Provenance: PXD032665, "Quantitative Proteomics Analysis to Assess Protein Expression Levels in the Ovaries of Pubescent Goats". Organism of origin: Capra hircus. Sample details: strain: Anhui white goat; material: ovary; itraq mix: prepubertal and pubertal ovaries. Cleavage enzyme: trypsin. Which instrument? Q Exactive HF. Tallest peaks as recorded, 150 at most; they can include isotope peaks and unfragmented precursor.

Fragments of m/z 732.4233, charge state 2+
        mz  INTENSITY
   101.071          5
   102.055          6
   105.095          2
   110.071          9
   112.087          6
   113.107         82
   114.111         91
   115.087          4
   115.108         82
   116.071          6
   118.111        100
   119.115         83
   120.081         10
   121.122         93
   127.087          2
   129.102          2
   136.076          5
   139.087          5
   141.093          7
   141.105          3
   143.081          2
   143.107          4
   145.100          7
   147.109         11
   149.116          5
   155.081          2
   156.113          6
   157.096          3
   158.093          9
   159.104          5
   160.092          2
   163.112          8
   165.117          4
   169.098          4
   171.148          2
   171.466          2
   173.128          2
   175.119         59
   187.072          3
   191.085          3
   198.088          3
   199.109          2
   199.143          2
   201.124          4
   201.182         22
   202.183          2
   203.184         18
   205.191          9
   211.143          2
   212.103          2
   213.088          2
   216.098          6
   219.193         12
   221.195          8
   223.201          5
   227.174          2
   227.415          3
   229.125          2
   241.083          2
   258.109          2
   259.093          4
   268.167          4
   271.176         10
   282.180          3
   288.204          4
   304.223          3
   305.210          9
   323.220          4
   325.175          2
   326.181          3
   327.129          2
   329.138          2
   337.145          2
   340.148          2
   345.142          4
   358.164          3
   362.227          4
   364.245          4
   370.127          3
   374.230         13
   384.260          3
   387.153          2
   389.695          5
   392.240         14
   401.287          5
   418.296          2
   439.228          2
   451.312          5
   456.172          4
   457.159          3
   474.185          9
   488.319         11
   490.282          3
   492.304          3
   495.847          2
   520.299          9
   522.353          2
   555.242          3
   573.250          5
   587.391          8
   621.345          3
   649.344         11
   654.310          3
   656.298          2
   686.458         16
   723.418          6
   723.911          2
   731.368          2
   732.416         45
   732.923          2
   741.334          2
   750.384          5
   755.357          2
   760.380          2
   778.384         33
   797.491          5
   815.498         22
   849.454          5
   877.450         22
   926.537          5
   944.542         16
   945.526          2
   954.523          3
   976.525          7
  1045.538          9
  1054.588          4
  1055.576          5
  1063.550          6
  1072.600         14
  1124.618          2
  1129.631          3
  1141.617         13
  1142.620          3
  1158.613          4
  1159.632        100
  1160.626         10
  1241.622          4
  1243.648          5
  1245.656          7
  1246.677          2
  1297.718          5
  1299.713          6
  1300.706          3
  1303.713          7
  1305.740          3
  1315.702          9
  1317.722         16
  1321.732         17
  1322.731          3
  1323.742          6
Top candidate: [+304.2054]-SQEEVVSLLR
Probability correct: 99%
Lower-ranked matches: none found
Molecular formula: C56[13C]7H110N17[15N]O21 | Mass error: +1.5 ppm | Explained intensity: 67% | Backbone bonds with an ion: 9 of 9 | Measured neutral mass: 1462.832 Da | Order taken from the database: none
Labelled peaks:
m/z 118.111: reporter
m/z 1159.632: b8-NH3
m/z 121.122: reporter
m/z 114.111: reporter
m/z 119.115: reporter
m/z 115.108: reporter
m/z 113.107: reporter
m/z 175.119: y1
m/z 778.384: b4
m/z 877.450: b5
m/z 815.498: y7
m/z 944.542: y8
m/z 686.458: y6
m/z 392.240: b1
m/z 1072.600: y9
m/z 649.344: b3
m/z 488.319: y4
m/z 1160.626: b8-NH3 M+1
m/z 271.176: y2-NH3
m/z 520.299: b2
m/z 1045.538: b7-H2O
m/z 305.210: tag ion
m/z 158.093: y1-NH3
m/z 587.391: y5
m/z 976.525: b6
m/z 102.055: imm(E)
m/z 1063.550: b7
m/z 112.087: imm(R-NH3)
m/z 723.418: parent-H2O 2+
m/z 1055.576: y9-NH3
m/z 101.071: imm(Q)
m/z 926.537: y8-H2O
m/z 797.491: y7-H2O
m/z 401.287: y3
m/z 259.093: internal EE
m/z 288.204: y2
m/z 201.124: internal SL
m/z 1158.613: b8-H2O
m/z 1054.588: y9-H2O
m/z 364.245: a1
m/z 384.260: y3-NH3
m/z 358.164: internal EEV
m/z 492.304: a2
m/z 621.345: a3
m/z 173.128: internal SL-CO
m/z 387.153: internal QEE
m/z 258.109: internal QE
m/z 241.083: internal EE-H2O
m/z 760.380: b4-H2O
m/z 340.148: internal EEV-H2O
m/z 171.148: internal VV-CO
m/z 227.174: internal LL
m/z 199.143: internal VV